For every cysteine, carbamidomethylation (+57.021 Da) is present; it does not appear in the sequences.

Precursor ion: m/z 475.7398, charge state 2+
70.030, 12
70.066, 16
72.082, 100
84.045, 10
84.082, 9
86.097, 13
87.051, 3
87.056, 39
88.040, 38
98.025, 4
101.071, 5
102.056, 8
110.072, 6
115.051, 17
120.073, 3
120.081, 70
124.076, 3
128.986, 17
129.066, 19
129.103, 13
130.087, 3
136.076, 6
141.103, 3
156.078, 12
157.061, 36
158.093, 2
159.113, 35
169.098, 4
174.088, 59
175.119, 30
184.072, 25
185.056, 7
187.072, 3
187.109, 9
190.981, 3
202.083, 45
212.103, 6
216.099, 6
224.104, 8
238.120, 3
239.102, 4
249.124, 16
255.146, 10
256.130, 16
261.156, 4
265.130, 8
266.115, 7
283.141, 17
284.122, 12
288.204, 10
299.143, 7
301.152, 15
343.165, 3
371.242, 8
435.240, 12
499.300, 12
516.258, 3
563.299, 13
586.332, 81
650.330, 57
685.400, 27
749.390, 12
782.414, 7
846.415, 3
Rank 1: NSVSQM[Oxidation]LR [almost certain, 99%]
Modified residues: oxidation on M6 | Theoretical neutral mass: 949.4651 Da | Error: -0.1 ppm | Share of listed intensity explained: 61% | Cleavages seen: 6 of 7 | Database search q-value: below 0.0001 | Taxon: Homo sapiens
Matched peaks: y1 (175.119), y2 (288.204), y3 (435.240), y4 (563.299), y5 (650.330), b2 (202.083), b3 (301.152), y1-NH3 (158.093), y3-CH4SO (371.242), y4-CH4SO (499.300), y5-CH4SO (586.332), y6-CH4SO (685.400), b2-H2O (184.072), b2-NH3 (185.056), b3-H2O (283.141), b3-NH3 (284.122), a1 (87.056), a2 (174.088), internal SV-CO (159.113), internal SV-H2O (169.098), internal SV (187.109), internal SQ (216.099), imm(V) (72.082), imm(Q-NH3) (84.045), imm(L/I) (86.097), imm(Q) (101.071)

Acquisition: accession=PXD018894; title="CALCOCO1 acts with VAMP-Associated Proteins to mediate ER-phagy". Sample: Homo sapiens. Experimental condition: strain: Flp-In T-REx HEK293; material: cell lysate; genotype: stable expression of EGFP-CALCOCO1; treatment: bait: EGFP-CALCOCO1; extract: GFP immunoprecipitate. Protein digestion was performed with trypsin. Instrument: Q Exactive; fragmentation: HCD.